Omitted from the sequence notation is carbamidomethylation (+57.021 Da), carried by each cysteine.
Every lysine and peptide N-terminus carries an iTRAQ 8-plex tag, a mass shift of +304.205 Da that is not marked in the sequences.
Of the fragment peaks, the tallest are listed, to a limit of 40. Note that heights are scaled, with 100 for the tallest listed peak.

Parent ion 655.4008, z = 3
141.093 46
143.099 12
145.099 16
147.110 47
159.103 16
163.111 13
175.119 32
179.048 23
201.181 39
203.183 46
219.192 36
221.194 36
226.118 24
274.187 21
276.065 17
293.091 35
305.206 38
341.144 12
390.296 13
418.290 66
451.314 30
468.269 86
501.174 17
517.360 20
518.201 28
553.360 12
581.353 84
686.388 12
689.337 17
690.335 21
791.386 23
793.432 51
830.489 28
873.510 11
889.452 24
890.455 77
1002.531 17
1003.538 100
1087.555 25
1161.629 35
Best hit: LEEEIKYK [0.85]
Modified residues: only the fixed ones
Calculated monoisotopic mass: 1963.1758 Da
Mass error: +2.4 ppm
Matched intensity: 8%
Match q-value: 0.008
Precursor neutral mass: 1963.181 Da
Ions assigned:
141.093 46 unknown
143.099 12 unknown
145.099 16 unknown
147.110 47 unknown
159.103 16 unknown
163.111 13 unknown
175.119 32 unknown
179.048 23 unknown
201.181 39 unknown
203.183 46 unknown
219.192 36 unknown
221.194 36 unknown
226.118 24 unknown
274.187 21 unknown
276.065 17 unknown
293.091 35 unknown
305.206 38 unknown
341.144 12 unknown
390.296 13 a1
418.290 66 b1
451.314 30 y1
468.269 86 unknown
501.174 17 unknown
517.360 20 unknown
518.201 28 unknown
553.360 12 unknown
581.353 84 unknown
686.388 12 unknown
689.337 17 unknown
690.335 21 unknown
791.386 23 unknown
793.432 51 unknown
830.489 28 unknown
873.510 11 unknown
889.452 24 unknown
890.455 77 unknown
1002.531 17 unknown
1003.538 100 unknown
1087.555 25 unknown
1161.629 35 unknown

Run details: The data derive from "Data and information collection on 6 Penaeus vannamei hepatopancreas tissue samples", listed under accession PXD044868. The sample under study is from Penaeus vannamei. Sample details: material: hepatopancreas; treatment: white spot syndrome virus infection; time: 12 h post infection. Protein cleavage by trypsin. Instrument of acquisition: Q Exactive HF.